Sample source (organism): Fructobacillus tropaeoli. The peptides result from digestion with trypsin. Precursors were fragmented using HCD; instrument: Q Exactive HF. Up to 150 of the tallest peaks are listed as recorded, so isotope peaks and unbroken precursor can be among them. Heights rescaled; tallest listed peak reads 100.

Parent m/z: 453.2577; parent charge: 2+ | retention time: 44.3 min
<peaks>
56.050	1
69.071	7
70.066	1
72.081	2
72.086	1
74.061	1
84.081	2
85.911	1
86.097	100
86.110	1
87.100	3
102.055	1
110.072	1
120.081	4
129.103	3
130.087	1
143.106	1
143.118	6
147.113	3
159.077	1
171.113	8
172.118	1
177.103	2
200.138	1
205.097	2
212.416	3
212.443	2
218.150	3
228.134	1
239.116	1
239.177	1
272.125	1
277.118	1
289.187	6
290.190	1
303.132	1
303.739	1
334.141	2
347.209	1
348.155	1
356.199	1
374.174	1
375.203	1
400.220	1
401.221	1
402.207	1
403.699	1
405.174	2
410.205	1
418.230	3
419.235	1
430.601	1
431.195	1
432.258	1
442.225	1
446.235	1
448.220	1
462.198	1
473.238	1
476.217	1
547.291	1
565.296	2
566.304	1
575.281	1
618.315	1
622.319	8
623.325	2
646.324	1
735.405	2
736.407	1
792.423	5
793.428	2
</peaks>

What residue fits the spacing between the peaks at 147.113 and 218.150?
The interval measures 71.037 and matches alanine (A), residue mass 71.037.

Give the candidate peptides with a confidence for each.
{"IGLGFEAAK": 0.99}

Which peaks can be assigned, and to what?
86.10 is imm(L/I) | 171.11 is b2+ | 622.32 is y6+ | 289.19 is y3+ | 143.12 is a2+ | 792.42 is y8+ | 120.08 is imm(F) | 218.15 is y2+ | 87.10 is imm(L/I) isotope | 129.10 is y1-H2O+ | 418.23 is y4+ | 147.11 is y1+ | 735.41 is y7+ | 205.10 is int. GF | 565.30 is y5+ | 334.14 is int. GFE | 793.43 is y8+ isotope | 405.17 is int. GFEA | 623.33 is y6+ isotope | 84.08 is imm(K-NH3) | 177.10 is int. GF-CO | 130.09 is y1-NH3+ | 228.13 is int. GLG | 348.16 is int. FEA | 400.22 is y4-H2O+ | 277.12 is int. FE | 172.12 is b2+ isotope | 736.41 is y7+ isotope | 290.19 is y3+ isotope | 419.24 is y4+ isotope | 547.29 is y5-H2O+ | 272.13 is int. EAA | 200.14 is y2-H2O+ | 375.20 is int. GLGF | 401.22 is y4-H2O+ isotope | 566.30 is y5+ isotope | 102.06 is imm(E)

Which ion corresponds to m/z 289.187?
For m/z 289.187, the assignment is y3+: the last 3 residues (AAK), charge 1+.

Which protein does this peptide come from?
UDP-N-acetylglucosamine--N-acetylmuramyl-(pentapeptide) pyrophosphoryl-undecaprenol N-acetylglucosamine transferase (murG, A0A3F3H6F6), residues 141 to 149.

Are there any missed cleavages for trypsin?
Zero missed sites.